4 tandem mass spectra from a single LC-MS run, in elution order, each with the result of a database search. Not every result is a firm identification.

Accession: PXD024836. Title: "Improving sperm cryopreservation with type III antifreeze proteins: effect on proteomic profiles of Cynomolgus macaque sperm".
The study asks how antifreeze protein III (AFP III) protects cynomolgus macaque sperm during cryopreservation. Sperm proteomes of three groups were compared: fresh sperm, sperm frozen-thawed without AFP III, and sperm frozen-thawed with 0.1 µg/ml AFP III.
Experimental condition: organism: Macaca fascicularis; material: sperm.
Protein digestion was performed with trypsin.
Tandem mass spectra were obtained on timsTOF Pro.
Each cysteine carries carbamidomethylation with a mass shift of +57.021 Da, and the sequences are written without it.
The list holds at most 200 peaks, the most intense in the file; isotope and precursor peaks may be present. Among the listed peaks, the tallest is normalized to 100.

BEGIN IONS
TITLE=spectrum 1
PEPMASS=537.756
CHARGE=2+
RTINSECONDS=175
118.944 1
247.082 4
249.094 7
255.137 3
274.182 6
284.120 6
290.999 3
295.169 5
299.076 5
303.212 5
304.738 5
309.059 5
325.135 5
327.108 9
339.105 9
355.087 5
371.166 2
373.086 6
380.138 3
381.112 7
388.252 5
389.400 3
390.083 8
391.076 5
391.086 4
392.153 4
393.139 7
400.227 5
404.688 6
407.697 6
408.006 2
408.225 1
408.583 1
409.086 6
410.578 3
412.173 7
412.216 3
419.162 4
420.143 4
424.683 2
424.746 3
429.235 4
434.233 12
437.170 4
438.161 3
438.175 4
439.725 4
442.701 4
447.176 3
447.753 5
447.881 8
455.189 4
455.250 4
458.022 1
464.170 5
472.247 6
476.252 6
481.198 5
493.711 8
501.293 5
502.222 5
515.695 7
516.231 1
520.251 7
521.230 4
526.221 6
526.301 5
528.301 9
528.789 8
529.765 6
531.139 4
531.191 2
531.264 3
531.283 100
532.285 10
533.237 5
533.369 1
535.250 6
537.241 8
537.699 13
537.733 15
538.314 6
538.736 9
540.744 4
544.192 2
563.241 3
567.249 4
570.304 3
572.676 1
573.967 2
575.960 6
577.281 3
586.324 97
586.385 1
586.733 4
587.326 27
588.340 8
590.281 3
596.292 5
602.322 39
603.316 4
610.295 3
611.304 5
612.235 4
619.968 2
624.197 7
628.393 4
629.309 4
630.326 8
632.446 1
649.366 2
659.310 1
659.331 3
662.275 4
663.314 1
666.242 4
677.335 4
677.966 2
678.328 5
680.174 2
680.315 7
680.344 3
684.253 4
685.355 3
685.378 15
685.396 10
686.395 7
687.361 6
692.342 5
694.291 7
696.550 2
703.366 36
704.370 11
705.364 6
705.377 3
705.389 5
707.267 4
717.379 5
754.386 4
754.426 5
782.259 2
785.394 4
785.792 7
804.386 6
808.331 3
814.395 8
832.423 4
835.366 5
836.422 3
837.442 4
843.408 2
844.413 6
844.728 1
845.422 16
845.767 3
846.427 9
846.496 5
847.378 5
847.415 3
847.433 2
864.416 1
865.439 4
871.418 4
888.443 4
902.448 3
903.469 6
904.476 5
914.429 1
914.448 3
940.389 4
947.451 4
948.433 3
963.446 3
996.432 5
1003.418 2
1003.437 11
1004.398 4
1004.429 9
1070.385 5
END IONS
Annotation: 434.23 y4, 531.28 y5, 602.32 y6, 703.37 y7, 888.44 y9, 685.36 y7-H2O, 814.40 y8-NH3, 871.42 y9-NH3, 455.19 b5-H2O, 526.22 b6-H2O, 532.29 y5 13C, 704.37 y7 13C, 705.38 y7 13C2
Peptide candidates:
#1 EGGQTAPASTR, probability 0.80
#2 another sequence or form, probability 0.20

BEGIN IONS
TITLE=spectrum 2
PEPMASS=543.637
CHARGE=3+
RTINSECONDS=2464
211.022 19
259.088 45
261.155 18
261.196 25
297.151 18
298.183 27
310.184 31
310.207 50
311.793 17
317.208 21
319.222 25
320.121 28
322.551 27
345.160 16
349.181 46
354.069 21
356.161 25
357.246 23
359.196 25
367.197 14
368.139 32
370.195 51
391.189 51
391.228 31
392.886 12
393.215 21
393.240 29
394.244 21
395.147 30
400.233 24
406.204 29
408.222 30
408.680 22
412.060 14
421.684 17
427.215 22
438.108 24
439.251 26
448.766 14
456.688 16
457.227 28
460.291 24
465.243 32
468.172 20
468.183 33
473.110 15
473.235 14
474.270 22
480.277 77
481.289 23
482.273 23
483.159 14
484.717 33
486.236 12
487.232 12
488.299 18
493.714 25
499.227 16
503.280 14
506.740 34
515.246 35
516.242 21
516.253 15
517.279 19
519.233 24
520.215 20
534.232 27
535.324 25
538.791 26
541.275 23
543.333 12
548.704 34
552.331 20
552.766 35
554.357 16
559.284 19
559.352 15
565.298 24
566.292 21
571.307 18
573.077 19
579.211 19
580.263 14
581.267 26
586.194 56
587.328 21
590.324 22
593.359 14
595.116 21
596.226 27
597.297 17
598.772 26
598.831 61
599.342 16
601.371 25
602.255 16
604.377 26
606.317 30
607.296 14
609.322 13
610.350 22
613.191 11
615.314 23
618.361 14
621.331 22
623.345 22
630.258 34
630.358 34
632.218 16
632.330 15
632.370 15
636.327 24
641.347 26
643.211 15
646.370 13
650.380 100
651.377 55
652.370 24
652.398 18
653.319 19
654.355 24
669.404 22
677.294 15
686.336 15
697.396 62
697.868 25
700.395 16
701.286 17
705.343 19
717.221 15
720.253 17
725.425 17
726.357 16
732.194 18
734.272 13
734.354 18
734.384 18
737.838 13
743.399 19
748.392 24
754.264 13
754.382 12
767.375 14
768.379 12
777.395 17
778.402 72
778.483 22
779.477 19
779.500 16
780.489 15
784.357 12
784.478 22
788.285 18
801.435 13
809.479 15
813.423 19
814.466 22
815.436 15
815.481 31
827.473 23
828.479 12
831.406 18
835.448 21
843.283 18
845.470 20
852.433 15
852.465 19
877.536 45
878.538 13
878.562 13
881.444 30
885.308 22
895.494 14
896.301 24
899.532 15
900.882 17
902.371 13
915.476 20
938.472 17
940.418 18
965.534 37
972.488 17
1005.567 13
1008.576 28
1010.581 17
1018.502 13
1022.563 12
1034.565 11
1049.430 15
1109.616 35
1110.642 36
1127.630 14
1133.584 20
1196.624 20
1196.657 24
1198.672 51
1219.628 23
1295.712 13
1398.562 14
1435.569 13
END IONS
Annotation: 480.28 y4, 593.36 y5, 650.38 y6, 778.48 y7, 877.54 y8, 1008.58 y9, 1109.62 y10, 1196.66 y11, 598.83 y11++, 1295.71 y12, 621.33 b6, 590.32 y11-NH3++, 734.35 b7-H2O, 651.38 y6 13C, 878.54 y8 13C
Peptide candidates:
#1 VHPVSTMVKGLYGIK, probability 0.85
#2 another sequence or form, probability 0.15
Chemical formula: C75H125N19O19S
Share of listed intensity explained: 12%
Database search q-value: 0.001

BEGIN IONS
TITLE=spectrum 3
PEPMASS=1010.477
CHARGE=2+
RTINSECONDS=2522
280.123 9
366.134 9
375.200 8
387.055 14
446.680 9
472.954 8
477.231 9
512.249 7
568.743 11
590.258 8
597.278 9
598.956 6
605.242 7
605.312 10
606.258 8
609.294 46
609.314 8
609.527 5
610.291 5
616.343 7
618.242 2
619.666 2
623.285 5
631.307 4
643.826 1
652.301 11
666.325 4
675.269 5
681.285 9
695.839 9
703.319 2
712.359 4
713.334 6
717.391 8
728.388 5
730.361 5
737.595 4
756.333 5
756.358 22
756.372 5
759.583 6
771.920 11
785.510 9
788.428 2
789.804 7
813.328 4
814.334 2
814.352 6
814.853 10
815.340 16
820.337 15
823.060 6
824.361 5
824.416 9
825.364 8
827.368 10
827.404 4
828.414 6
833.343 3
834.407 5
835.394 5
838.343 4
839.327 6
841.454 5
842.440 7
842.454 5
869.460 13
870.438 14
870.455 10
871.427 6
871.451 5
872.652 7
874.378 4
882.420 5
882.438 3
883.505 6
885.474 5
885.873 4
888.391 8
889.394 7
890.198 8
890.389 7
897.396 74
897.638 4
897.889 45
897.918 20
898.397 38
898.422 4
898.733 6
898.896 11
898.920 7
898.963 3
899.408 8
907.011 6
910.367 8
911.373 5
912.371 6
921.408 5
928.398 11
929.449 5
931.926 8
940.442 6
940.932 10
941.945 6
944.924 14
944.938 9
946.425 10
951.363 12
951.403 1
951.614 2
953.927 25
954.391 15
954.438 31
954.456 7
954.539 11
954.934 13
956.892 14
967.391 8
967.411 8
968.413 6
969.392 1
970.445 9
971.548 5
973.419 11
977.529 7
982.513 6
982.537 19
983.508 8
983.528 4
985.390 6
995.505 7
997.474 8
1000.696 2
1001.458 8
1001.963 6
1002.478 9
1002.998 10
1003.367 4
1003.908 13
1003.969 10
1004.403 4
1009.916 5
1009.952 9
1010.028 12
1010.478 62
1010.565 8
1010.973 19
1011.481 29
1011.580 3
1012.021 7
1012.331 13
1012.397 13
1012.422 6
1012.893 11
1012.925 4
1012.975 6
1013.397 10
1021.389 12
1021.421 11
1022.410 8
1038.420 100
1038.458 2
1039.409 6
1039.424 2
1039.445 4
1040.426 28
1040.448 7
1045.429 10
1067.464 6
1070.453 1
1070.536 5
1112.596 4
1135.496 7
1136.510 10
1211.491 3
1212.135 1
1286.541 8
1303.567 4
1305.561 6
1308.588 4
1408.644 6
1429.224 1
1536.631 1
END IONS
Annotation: -
Peptide candidates: no confident match

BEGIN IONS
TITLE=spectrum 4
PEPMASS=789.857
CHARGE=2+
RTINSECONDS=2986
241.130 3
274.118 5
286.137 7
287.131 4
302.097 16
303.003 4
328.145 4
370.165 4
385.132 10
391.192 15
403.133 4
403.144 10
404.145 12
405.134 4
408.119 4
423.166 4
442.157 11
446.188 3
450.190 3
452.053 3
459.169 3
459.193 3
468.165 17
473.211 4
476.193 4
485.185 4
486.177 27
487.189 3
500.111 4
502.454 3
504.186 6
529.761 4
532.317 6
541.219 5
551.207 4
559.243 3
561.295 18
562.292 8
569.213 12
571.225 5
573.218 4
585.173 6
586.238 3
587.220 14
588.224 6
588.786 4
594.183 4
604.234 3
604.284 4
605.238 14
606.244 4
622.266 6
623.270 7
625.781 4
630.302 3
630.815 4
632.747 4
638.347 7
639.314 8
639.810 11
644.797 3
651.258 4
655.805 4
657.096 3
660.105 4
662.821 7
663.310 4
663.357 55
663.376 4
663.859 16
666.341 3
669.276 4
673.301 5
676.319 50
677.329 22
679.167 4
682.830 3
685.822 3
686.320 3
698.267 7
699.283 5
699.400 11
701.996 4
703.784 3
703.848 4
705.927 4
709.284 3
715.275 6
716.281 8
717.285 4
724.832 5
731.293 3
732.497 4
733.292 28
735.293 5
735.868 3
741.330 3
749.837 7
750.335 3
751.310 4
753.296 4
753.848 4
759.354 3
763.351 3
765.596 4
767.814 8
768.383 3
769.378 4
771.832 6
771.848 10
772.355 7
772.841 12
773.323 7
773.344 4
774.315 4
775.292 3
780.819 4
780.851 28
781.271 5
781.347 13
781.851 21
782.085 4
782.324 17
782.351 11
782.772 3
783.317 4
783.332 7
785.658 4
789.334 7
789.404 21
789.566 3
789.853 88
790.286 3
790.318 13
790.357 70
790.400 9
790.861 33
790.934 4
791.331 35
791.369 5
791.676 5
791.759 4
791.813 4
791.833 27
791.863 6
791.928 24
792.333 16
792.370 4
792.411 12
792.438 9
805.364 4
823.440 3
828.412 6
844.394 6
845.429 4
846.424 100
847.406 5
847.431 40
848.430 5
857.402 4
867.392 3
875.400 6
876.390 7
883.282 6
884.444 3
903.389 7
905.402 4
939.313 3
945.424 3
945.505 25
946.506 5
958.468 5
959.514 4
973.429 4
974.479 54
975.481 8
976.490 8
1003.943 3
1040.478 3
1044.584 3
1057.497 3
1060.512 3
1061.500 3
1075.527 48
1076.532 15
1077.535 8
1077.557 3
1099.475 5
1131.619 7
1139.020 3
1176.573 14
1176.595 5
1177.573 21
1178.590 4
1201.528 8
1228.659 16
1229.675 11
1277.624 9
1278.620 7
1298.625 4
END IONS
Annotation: -
Peptide candidates: no confident match